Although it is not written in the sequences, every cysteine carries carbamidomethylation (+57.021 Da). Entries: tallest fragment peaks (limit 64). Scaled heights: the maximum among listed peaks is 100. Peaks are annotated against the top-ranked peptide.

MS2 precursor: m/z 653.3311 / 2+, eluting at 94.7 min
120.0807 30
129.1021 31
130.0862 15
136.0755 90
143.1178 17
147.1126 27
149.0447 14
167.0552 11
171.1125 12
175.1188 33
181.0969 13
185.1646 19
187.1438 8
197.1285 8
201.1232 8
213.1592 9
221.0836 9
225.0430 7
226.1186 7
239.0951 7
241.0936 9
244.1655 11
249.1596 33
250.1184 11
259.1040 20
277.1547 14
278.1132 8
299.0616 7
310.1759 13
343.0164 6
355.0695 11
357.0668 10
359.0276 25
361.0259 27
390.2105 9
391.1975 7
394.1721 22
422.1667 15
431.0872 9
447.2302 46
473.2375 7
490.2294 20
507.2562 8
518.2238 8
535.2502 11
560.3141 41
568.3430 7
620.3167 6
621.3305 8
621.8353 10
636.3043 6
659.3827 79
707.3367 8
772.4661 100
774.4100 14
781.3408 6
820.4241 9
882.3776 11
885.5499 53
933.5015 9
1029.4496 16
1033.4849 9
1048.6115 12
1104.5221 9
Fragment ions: 136.08 [Y immonium], 129.10 [y1-H2O], 147.11 [y1], 130.09 [y1-NH3], 310.18 [y2], 181.10 [b2-CH4SO], 621.84 [precursor-CH4SO++ isotope], 820.42 [y6], 933.50 [y7], 707.34 [y5], 621.33 [precursor-CH4SO++], 473.24 [y3], 636.30 [y4]
Best candidate: M[Oxidation]PQLLAYYYK
Reliability: secure, 99%
Modified residues: oxidation on M1 | Chemical formula: C63H92N12O16S | Theoretical neutral mass: 1304.6475 Da | Precursor error: +0.1 ppm | Matched intensity: 21% | Bonds covered: 7 of 9 | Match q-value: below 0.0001 | Protein: Conserved oligomeric Golgi complex subunit 7 (COG7, P83436) | Position in protein: 217-226 | Stretches of unproven order: M1-Q3

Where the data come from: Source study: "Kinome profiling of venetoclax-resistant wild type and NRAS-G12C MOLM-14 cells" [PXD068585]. organism=Homo sapiens. The study asks how acute myeloid leukemia cells become resistant to venetoclax and gilteritinib, with RAS pathway stimulation as the suspected cause. Kinome profiling by multiplexed kinase inhibitor bead enrichment compared MOLM-14 cells with wild type or G12C-mutant NRAS, either treatment-naive or venetoclax resistant. Experimental condition: strain: MOLM-14; material: cells; genotype: NRAS G12C; extract: multiplexed kinase inhibitor bead enrichment. Proteins were proteolysed with trypsin. Fragmentation: HCD; instrument: Q Exactive HF.